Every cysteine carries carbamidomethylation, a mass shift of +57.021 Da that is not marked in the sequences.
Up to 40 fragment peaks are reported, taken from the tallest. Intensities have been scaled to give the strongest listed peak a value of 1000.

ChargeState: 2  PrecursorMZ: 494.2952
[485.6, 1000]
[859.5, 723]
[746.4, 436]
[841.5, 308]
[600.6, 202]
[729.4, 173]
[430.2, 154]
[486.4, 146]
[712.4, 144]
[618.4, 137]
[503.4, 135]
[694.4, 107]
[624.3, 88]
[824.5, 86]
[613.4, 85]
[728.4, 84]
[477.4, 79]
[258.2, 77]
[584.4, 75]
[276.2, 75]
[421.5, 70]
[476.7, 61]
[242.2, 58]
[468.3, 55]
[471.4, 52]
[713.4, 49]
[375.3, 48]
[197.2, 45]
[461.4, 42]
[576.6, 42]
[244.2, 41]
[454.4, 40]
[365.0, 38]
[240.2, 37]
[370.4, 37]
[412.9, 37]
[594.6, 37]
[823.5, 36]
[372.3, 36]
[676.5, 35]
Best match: KLQDKVEK 99%
Modified residues: none
Formula: C43H78N12O14
Precursor error: -0.2 ppm
Explained intensity: 77%
Backbone bonds with an ion: 7 of 7
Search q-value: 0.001
Order not fixed by the main ion series: none
Explained peaks: 242.2 [b_2], 258.2 [y_2-H2O], 276.2 [y_2], 370.4 [b_3], 375.3 [y_3], 430.2 [y_7 2+], 468.3 [b_4-NH3], 485.6 [precursor-H2O 2+], 503.4 [y_4], 613.4 [b_5], 618.4 [y_5], 694.4 [b_6-H2O], 712.4 [b_6], 713.4 [b_6 13C], 728.4 [y_6-H2O], 729.4 [y_6-NH3], 746.4 [y_6], 823.5 [b_7-H2O], 824.5 [b_7-NH3], 841.5 [b_7], 859.5 [y_7]

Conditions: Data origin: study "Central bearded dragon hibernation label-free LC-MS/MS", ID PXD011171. The origin of the sample is Pogona vitticeps. Protein cleavage by trypsin. Instrument of acquisition: Orbitrap Fusion Lumos. Fragment m/z values are accurate only to about 0.5.